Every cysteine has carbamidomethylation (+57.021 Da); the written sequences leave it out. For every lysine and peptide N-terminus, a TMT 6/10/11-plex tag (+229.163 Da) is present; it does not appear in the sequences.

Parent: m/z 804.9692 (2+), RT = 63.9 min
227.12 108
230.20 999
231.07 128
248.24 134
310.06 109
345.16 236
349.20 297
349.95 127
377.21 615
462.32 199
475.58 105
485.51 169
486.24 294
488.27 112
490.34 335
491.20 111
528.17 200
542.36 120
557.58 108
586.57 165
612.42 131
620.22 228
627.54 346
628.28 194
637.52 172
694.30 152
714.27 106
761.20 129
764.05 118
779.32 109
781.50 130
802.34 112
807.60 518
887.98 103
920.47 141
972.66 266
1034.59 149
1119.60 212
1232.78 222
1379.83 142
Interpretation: FLFGLLNTEGLR
Reliability: 0.99
Could also be: n/a
Modifications: only the fixed ones | Calculated monoisotopic mass: 1607.9238 Da | Precursor mass error: +0.0 ppm | Share of listed intensity explained: 45% | Bond coverage: 8 of 11 | Protein: NACHT, LRR and PYD domains-containing protein 6 (Nlrp6, Q91WS2) | Protein positions: 544-555 | Taxon: Mus musculus | Measured neutral mass: 1607.924 Da | Stretches of unproven order: T8-E9, G10-R12
Annotated peaks: 345.16 -> y3; 802.34 -> y7; 972.66 -> y9; 1119.60 -> y10; 1232.78 -> y11; 377.21 -> b1; 490.34 -> b2; 637.52 -> b3; 694.30 -> b4; 807.60 -> b5; 920.47 -> b6; 1034.59 -> b7; 349.20 -> a1; 462.32 -> a2; 491.20 -> b2 13C

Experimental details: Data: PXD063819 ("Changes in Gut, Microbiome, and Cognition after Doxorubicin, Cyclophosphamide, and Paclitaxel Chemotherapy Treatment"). The sample material stems from Mus musculus. Digestion: trypsin. Instrument: Orbitrap Eclipse. Low-resolution MS/MS; allow 0.5 m/z on fragment masses.